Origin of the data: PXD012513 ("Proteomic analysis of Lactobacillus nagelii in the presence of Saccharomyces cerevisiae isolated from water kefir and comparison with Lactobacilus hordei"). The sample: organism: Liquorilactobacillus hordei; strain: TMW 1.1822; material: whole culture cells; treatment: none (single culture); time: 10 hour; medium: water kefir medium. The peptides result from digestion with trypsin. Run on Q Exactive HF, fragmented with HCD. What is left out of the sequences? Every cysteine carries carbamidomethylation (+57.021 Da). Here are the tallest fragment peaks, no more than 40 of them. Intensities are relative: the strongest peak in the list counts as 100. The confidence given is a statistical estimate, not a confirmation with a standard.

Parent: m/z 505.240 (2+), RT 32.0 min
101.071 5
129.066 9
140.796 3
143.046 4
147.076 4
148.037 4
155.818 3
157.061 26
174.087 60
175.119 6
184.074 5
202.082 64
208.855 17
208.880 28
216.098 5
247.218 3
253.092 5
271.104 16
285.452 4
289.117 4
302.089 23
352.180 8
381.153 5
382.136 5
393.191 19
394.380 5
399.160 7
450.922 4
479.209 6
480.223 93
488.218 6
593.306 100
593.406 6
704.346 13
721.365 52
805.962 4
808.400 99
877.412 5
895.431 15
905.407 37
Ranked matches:
1) NSSQLSSMR - 0.98
Mods: none | Chemical formula: C38H68N14O16S | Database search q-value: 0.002 | Taxon: Liquorilactobacillus hordei | Measured neutral mass: 1008.465 Da | Order not shown by the fragments: S7-M8
Annotation: immonium Q (101.07) | a_2 (174.09) | y_1 (175.12) | b_2-18 (184.07) | b_2 (202.08) | int SQ (216.10) | b_3-18 (271.10) | b_3 (289.12) | y_6-18^2 (352.18) | y_3 (393.19) | b_4-18 (399.16) | y_4 (480.22) | y_5 (593.31) | y_6-17 (704.35) | y_6 (721.37) | y_7 (808.40) | y_8-18 (877.41) | y_8 (895.43)